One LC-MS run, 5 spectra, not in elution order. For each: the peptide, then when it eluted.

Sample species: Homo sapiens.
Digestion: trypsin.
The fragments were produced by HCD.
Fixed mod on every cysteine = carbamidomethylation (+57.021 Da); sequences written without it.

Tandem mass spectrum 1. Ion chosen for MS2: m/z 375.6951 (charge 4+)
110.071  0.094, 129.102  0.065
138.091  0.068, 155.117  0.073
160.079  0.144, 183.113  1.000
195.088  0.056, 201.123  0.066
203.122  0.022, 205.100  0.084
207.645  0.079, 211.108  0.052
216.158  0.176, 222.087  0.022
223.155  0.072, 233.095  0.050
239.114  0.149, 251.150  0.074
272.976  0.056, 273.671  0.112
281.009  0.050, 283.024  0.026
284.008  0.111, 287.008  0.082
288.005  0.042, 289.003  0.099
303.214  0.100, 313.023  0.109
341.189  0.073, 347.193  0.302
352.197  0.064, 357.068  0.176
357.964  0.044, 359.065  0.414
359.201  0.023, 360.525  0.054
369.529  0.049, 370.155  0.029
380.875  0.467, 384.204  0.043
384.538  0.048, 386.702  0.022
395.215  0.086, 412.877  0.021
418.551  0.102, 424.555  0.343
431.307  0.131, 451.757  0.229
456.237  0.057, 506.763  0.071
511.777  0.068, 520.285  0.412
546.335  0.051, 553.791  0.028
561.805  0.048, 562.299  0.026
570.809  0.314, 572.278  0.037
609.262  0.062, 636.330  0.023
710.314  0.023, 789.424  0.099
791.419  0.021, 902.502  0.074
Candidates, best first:
* EVMTHINEDKRK: 0.99
Annotation:
303.214 y2+
431.307 y3+
216.158 y3++
546.335 y4+
273.671 y4++
789.424 y6+
395.215 y6++
902.502 y7+
451.757 y7++
520.285 y8++
347.193 y8+++
570.809 y9++
380.875 y9+++
636.330 y10++
424.555 y10+++
129.102 y1-H2O+
207.645 y3-NH3++
386.702 y6-NH3++
511.777 y8-NH3++
561.805 y9-H2O++
562.299 y9-NH3++
211.108 b2-H2O+
201.123 a2+
205.100 internal MT-CO
223.155 internal HI-CO
233.095 internal MT
239.114 internal TH
251.150 internal HI
352.197 internal THI
370.155 internal MTH
110.071 imm. H
tR = 23.2 min

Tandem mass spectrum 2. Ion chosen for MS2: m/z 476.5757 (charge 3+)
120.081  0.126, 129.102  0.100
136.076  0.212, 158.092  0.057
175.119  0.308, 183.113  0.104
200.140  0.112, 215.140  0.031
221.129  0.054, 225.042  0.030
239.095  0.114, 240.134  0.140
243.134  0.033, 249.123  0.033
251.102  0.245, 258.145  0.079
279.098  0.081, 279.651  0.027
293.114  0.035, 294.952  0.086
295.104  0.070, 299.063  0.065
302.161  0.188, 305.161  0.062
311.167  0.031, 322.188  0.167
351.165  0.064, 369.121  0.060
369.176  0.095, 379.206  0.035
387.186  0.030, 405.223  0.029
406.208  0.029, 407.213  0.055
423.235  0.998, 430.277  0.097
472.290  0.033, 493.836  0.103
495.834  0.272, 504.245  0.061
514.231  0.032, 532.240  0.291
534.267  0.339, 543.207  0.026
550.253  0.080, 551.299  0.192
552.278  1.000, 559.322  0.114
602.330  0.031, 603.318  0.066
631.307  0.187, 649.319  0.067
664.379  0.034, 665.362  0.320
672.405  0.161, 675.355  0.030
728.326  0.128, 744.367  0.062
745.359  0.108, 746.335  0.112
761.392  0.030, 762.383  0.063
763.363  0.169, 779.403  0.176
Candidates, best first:
* EKEYVNIQ(deam)TFR: 0.99
Annotation:
175.119 y1+
322.188 y2+
423.235 y3+
552.278 y4+
665.362 y5+
779.403 y6+
258.145 b2+
387.186 b3+
550.253 b4+
649.319 b5+
763.363 b6+
158.092 y1-NH3+
305.161 y2-NH3+
405.223 y3-H2O+
406.208 y3-NH3+
534.267 y4-H2O+
761.392 y6-H2O+
762.383 y6-NH3+
240.134 b2-H2O+
369.176 b3-H2O+
532.240 b4-H2O+
631.307 b5-H2O+
745.359 b6-H2O+
746.335 b6-NH3+
215.140 internal IQ(deam)-CO
221.129 internal TF-CO
243.134 internal IQ(deam)
249.123 internal TF
293.114 internal EY
120.081 imm. F
136.076 imm. Y
tR = 42.9 min

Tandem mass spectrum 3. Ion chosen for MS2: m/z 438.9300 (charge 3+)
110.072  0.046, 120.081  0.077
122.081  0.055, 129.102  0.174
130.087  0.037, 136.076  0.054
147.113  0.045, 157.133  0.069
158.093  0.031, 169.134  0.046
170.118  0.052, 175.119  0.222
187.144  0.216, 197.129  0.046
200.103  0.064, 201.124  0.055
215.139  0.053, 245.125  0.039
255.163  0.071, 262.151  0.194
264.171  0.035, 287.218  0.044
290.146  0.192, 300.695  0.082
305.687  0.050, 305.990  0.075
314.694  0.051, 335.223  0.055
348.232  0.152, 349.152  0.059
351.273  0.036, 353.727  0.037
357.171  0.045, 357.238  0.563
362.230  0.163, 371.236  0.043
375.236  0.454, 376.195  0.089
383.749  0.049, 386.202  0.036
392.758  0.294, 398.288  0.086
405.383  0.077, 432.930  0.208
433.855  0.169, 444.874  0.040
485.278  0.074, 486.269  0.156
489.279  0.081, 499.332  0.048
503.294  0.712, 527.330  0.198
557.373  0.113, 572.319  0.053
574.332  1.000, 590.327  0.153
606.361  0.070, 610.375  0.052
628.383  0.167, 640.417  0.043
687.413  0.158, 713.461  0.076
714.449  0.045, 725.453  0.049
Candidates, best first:
* RLKETLAQLSR: 0.90
Annotation:
175.119 y1+
262.151 y2+
375.236 y3+
503.294 y4+
574.332 y5+
687.413 y6+
398.288 b3+
527.330 b4+
264.171 b4++
628.383 b5+
314.694 b5++
371.236 b6++
158.093 y1-NH3+
245.125 y2-NH3+
486.269 y4-NH3+
255.163 b4-H2O++
305.687 b5-H2O++
362.230 b6-H2O++
499.332 a4+
432.930 precursor-H2O+++
187.144 internal TL-CO
197.129 internal TL-H2O
200.103 internal AQ
201.124 internal LS
215.139 internal TL
tR = 36.6 min

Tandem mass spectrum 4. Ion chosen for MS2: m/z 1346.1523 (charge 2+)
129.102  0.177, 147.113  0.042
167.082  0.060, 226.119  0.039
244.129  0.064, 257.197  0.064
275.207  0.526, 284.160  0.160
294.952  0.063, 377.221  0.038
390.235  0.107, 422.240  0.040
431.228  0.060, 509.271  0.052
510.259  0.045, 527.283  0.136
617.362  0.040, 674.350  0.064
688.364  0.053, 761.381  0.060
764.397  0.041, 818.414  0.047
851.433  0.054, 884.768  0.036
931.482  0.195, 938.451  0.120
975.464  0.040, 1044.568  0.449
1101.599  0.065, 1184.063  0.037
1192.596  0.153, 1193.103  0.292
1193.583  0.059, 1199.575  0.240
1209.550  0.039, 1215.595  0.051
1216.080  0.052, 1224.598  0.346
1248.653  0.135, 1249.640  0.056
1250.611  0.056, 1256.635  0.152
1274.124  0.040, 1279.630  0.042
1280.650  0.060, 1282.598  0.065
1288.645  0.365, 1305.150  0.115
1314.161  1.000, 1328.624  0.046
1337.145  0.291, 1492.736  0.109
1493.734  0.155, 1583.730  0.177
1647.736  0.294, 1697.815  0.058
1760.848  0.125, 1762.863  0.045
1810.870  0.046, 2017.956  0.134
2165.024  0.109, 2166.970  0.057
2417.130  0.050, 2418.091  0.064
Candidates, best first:
* DKPSVFSGLLGFEDNFSSM(ox)NLDKK: 0.99
Annotation:
147.113 y1+
275.207 y2+
390.235 y3+
617.362 y5+
764.397 y6+
851.433 y7+
938.451 y8+
1199.575 y10+
1647.736 y14+
2017.956 y18+
2165.024 y19+
1224.598 y22++
1288.645 y23++
244.129 b2+
527.283 b5+
674.350 b6+
761.381 b7+
818.414 b8+
931.482 b9+
1044.568 b10+
1101.599 b11+
1248.653 b12+
1492.736 b14+
2417.130 b22+
129.102 y1-H2O+
257.197 y2-H2O+
1583.730 y14-CH4SO+
1192.596 y22-CH4SO++
1215.595 y22-H2O++
1216.080 y22-NH3++
1256.635 y23-CH4SO++
1279.630 y23-H2O++
226.119 b2-H2O+
509.271 b5-H2O+
510.259 b5-NH3+
1314.161 precursor-CH4SO++
1337.145 precursor-H2O++
284.160 internal PSV
431.228 internal PSVF
1193.103 y22-CH4SO++ iso1
1493.734 b14+ iso1
tR = 62.5 min

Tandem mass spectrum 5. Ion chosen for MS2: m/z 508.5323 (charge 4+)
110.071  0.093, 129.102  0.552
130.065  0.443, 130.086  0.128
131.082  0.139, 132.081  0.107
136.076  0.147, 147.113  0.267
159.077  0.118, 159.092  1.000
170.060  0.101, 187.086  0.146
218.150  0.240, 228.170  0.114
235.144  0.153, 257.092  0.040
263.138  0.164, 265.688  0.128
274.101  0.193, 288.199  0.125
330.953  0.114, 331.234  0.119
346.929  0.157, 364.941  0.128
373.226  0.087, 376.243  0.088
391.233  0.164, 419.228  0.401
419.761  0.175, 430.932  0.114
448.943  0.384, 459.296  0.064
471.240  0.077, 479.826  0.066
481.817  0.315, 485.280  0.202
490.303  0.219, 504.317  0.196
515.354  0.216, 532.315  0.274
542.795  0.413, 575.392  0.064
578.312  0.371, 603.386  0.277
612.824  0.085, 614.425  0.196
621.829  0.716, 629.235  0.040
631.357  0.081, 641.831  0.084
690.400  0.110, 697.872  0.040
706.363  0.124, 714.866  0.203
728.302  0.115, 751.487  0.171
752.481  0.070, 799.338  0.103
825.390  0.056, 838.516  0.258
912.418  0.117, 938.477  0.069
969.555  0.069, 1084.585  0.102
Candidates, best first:
* VKYVIWSADMSHVALLAK: 0.99
Annotation:
147.113 y1+
218.150 y2+
331.234 y3+
515.354 y5+
614.425 y6+
751.487 y7+
376.243 y7++
838.516 y8+
419.761 y8++
969.555 y9+
485.280 y9++
1084.585 y10+
542.795 y10++
578.312 y11++
621.829 y12++
714.866 y13++
228.170 b2+
391.233 b3+
490.303 b4+
603.386 b5+
129.102 y1-H2O+
130.086 y1-NH3+
612.824 y12-H2O++
373.226 b3-H2O+
575.392 a5+
131.082 internal SA-CO
159.077 internal SA
235.144 internal YV-CO
263.138 internal YV
274.101 internal SAD
504.317 internal KYVI
110.071 imm. H
136.076 imm. Y
159.092 imm. W
tR = 54.8 min